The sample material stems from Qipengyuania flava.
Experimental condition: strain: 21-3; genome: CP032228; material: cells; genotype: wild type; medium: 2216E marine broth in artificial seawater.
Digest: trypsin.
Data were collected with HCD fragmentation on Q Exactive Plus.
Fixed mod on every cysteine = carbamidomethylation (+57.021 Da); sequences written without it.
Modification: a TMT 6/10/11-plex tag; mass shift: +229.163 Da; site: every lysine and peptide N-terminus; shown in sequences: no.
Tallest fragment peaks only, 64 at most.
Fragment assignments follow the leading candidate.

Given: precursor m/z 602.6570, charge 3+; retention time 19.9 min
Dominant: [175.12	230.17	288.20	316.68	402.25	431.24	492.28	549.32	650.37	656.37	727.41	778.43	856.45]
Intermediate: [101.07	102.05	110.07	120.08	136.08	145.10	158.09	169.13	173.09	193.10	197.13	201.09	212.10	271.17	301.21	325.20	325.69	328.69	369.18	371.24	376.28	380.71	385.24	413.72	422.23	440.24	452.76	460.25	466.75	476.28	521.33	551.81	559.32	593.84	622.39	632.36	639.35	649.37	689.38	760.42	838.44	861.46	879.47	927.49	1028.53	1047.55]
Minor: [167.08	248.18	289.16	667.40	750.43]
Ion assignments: 101.07 -> Imm-Q, 102.05 -> Imm-E, 120.08 -> Imm-F, 145.10 -> internal TA-28, 158.09 -> y_1-17, 169.13 -> internal PV-28, 173.09 -> internal TA, 175.12 -> y_1, 197.13 -> internal PV, 201.09 -> internal AE, 230.17 -> cleaved tag, 271.17 -> y_2-17, 288.20 -> y_2, 301.21 -> b_1, 328.69 -> y_6^2+, 369.18 -> internal AEAP, 402.25 -> b_2, 460.25 -> y_4, 521.33 -> a_3, 549.32 -> b_3, 559.32 -> y_5, 632.36 -> b_4-18, 639.35 -> y_6-17, 650.37 -> b_4, 656.37 -> y_6, 727.41 -> y_7, 750.43 -> a_5, 760.42 -> b_5-18, 778.43 -> b_5, 838.44 -> y_8-18, 856.45 -> y_8, 861.46 -> b_6-18, 879.47 -> b_6, 927.49 -> y_9, 1028.53 -> y_10
Peptide call: ATFTQTAEAPVGDLR
Reliability: 99%
Other possibilities: none
Modified residues: only the fixed ones; Calculated monoisotopic mass: 1804.9522 Da; Matched intensity: 69%; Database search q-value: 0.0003; Protein match: Protein-export membrane protein SecF (secF, A0A3T1CHM8); Taxon: Qipengyuania flava; Order not shown by the fragments: G12-D13